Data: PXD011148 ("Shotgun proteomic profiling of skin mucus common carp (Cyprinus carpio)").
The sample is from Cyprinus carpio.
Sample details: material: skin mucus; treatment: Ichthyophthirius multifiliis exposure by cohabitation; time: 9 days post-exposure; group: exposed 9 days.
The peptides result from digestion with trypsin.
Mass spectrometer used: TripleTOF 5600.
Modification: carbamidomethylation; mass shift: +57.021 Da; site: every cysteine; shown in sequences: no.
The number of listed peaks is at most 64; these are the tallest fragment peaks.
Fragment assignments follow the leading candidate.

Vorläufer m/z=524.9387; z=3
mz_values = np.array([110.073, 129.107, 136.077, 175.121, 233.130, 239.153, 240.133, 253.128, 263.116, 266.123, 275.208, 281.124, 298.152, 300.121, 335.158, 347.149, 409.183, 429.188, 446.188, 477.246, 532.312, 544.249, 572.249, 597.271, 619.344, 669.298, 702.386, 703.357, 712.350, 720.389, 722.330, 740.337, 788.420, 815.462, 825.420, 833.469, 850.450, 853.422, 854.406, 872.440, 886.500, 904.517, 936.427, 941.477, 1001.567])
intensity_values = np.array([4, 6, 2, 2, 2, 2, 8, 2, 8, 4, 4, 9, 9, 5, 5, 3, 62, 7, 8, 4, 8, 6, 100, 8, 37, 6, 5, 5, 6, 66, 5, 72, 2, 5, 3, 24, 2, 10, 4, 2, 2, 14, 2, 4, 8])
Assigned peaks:
| m/z | ion |
|---|---|
| 275.208 | y2 |
| 532.312 | y4 |
| 619.344 | y5 |
| 720.389 | y6 |
| 833.469 | y7 |
| 904.517 | y8 |
| 1001.567 | y9 |
| 281.124 | b2 |
| 409.183 | b3 |
| 572.249 | b4 |
| 669.298 | b5 |
| 335.158 | b5(2+) |
| 740.337 | b6 |
| 853.422 | b7 |
| 702.386 | y6-H2O |
| 703.357 | y6-NH3 |
| 815.462 | y7-H2O |
| 886.500 | y8-H2O |
| 263.116 | b2-H2O |
| 722.330 | b6-H2O |
| 253.128 | a2 |
| 544.249 | a4 |
| 266.123 | HQ internal |
| 429.188 | HQY internal |
| 446.188 | TSEQ internal |
| 110.073 | immonium H |
| 136.077 | immonium Y |
Best hit: [Acetyl]-THQYPALTSEQKK [almost certain, 99%]
Theoretical neutral mass: 1571.7944 Da
Matched intensity: 86%
Organism: Cyprinus carpio
Observed mass: 1571.794 Da